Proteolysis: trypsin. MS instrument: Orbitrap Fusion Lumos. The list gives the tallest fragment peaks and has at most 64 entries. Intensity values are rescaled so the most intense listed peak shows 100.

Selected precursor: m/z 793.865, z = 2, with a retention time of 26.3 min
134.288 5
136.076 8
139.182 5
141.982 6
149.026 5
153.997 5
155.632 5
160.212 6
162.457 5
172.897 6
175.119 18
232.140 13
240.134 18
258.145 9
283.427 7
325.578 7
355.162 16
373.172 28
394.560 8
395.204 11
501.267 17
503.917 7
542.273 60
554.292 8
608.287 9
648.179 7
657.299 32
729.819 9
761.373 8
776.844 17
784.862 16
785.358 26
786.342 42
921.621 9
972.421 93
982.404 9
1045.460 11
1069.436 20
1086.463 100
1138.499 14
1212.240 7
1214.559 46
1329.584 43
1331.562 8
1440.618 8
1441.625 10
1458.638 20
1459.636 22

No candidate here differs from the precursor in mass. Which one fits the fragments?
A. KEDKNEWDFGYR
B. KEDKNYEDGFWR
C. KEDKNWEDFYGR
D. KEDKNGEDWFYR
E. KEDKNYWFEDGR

The answer is C.

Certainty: 99%
Ions assigned: {"136.076": "imm Y", "175.119": "y1", "232.140": "y2", "240.134": "b2-H2O", "258.145": "b2", "355.162": "b3-H2O", "373.172": "b3", "395.204": "y3", "501.267": "b4", "542.273": "y4", "657.299": "y5", "729.819": "y11^2", "784.862": "precursor-H2O^2", "785.358": "precursor-NH3^2", "786.342": "y6", "972.421": "y7", "1045.460": "b8", "1069.436": "y8-NH3", "1086.463": "y8", "1214.559": "y9", "1329.584": "y10", "1440.618": "y11-H2O", "1441.625": "y11-H2O isotope", "1458.638": "y11", "1459.636": "y11 isotope"}